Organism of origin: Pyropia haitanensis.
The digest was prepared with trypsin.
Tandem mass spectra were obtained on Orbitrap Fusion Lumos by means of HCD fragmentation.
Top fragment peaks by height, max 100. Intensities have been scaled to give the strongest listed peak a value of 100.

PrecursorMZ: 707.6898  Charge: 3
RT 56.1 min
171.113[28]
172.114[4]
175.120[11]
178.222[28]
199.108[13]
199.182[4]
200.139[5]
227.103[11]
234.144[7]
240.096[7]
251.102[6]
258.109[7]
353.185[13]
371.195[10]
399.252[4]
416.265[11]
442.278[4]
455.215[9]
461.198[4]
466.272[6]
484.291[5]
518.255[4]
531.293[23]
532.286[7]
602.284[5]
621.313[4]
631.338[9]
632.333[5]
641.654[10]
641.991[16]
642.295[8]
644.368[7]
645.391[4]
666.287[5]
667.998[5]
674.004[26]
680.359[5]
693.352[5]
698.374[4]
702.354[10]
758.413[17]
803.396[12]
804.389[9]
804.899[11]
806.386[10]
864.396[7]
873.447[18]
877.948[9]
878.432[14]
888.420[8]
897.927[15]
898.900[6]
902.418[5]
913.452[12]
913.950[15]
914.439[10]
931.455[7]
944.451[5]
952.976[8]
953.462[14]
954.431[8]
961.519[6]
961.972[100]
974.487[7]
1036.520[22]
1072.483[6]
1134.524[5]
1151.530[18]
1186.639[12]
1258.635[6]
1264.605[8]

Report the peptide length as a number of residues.
Its length is 17 residues.

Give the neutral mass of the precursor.
2120.048 Da, the result of (m/z minus 1.00728) times 3.

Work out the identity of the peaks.
y4 531.293, y8 1036.520, y7 873.447, y9 1151.530, y6 758.413, b3-H2O 353.185, y3 416.265, y1 175.120, b3 371.195, b5 631.338, internal PEID 455.215, y10 1264.605, y5 644.368, b2-H2O 240.096, b2 258.109, b4-H2O 466.272, y9-NH3 1134.524

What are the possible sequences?
- EQLIFPEIDYDNIDQIR	confident